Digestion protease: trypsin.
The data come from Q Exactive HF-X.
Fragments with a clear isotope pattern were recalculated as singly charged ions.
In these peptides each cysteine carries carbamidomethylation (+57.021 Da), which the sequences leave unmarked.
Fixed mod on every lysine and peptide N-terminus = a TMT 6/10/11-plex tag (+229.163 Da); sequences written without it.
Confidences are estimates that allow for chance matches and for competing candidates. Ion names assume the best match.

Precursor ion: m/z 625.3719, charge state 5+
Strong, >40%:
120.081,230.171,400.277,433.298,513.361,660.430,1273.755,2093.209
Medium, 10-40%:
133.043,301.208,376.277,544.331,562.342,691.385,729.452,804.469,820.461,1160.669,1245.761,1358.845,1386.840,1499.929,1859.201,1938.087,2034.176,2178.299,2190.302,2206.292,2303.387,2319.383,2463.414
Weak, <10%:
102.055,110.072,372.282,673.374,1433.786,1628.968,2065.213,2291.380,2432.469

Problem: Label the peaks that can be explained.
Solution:
102.055	immonium E
120.081	immonium F
133.043	immonium C(cam)
230.171	tag ion
301.208	b1
372.282	a2
376.277	y1
400.277	b2
433.298	y2
513.361	b3
544.331	y3-H2O
562.342	y3
660.430	b4
673.374	y4-H2O
691.385	y4
804.469	y5
820.461	b5
1859.201	y10
2065.213	a12
2093.209	b12
2178.299	a13
2190.302	y13
2206.292	b13
2291.380	a14
2303.387	y14
2319.383	b14
2432.469	b15
2463.414	y15

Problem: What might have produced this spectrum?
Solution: AVLFCLSEDKKNIILEEGK
Conf.: almost certain, 99%

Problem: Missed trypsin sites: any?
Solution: The number of missed sites is 2: after K10 and K11.

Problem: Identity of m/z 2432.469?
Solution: That peak, m/z 2432.469, is b15: the first 15 residues (AVLFCLSEDKKNIIL), charge 1+.

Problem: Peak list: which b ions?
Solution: b1, b2, b3, b4, b5, b12, b13, b14 and b15.